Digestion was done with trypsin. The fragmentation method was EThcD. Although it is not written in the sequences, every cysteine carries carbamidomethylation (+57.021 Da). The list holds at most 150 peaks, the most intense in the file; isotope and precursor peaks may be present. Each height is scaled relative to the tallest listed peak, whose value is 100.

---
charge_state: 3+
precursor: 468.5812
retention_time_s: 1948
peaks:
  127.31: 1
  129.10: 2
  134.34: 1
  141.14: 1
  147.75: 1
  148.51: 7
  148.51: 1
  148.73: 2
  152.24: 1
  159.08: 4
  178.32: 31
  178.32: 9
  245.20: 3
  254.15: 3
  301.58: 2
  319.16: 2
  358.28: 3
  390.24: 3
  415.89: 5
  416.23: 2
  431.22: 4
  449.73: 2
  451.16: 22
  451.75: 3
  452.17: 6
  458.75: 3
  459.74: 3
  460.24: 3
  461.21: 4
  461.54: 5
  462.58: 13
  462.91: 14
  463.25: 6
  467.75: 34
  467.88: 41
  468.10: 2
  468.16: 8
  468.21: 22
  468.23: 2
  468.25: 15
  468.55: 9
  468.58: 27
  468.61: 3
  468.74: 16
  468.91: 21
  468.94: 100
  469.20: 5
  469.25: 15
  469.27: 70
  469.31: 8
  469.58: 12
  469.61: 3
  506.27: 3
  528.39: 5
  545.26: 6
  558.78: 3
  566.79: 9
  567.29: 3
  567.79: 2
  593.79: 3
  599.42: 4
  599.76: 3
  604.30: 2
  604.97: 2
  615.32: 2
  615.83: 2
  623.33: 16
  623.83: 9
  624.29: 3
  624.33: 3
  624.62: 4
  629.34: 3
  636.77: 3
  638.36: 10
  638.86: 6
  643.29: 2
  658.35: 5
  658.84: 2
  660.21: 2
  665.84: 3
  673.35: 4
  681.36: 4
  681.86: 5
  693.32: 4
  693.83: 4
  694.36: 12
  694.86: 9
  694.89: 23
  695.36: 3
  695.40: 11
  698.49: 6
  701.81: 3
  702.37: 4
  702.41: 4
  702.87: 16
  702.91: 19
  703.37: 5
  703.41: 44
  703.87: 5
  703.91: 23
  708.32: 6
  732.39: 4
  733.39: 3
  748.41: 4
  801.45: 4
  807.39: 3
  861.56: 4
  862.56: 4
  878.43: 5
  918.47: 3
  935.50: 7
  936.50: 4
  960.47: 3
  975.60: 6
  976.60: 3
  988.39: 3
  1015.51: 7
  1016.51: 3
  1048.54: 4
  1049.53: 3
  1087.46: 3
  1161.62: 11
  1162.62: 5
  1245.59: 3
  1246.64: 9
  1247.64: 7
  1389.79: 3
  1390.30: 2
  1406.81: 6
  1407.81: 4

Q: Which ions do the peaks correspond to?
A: b2 159.08; b3-H2O 254.15; c4 390.24; y11+++ 415.89; y11+++ 13C 416.23; b9++ 449.73; y8++ 451.75; precursor-H2O+++ 462.58; precursor-H2O+++ 13C 462.91; precursor-H2O+++ 13C2 463.25; precursor+++ 468.58; precursor+++ 13C 468.91; precursor+++ 13C2 469.25; precursor+++ 13C3 469.58; y4 506.27; z10++ 558.78; y10++ 566.79; y10++ 13C 567.29; y10++ 13C2 567.79; z5 604.30; c6-H 615.32; y11++ 623.33; y11++ 13C 623.83; y11++ 13C2 624.33; z12++ 665.84; precursor++ 702.37; z6 732.39; z6 13C 733.39; y6 748.41; c8 801.45; z9 1015.51; z9+H 1016.51; c12 1246.64; c12 13C 1247.64

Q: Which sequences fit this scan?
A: {"GTLTEPGKNSPFR": "high, 99%"}